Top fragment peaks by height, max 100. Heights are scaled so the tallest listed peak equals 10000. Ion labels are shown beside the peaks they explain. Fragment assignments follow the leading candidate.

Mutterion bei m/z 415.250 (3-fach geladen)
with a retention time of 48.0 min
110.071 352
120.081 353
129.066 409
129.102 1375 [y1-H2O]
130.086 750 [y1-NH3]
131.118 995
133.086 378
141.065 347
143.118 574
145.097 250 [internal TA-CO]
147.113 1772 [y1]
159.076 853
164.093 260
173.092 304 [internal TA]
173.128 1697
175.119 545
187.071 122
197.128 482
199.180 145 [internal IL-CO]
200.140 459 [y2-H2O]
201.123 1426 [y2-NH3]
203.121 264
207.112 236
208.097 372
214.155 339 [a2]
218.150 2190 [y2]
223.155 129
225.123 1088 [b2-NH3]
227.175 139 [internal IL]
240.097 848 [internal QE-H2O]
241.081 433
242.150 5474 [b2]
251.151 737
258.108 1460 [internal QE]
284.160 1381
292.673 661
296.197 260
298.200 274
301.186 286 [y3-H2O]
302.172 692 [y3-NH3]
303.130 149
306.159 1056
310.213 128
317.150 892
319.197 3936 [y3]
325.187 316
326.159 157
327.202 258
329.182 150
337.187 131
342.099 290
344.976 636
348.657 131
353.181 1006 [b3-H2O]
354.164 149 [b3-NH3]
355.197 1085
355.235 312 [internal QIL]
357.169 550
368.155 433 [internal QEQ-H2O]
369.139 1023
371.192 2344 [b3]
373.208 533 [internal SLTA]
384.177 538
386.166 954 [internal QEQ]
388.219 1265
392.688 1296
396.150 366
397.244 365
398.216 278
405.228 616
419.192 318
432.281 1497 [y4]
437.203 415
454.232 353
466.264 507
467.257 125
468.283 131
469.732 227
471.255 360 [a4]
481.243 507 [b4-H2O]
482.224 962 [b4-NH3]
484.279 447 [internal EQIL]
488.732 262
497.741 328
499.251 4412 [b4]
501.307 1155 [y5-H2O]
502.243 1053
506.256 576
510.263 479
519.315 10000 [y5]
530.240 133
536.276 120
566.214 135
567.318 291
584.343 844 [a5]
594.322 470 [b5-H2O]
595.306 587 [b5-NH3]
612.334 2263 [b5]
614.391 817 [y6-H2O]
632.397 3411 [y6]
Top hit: LQEQILSLTAK
Assignment confidence: 90%
Modified residues: none; Calculated mass: 1242.7184 Da; Intensity explained: 66%; Bonds covered: 9 of 10; Protein's organism: Homo sapiens; Neutral mass: 1242.728 Da

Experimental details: The sample material stems from Homo sapiens. Cleaved with trypsin. Peptide fragmentation: HCD.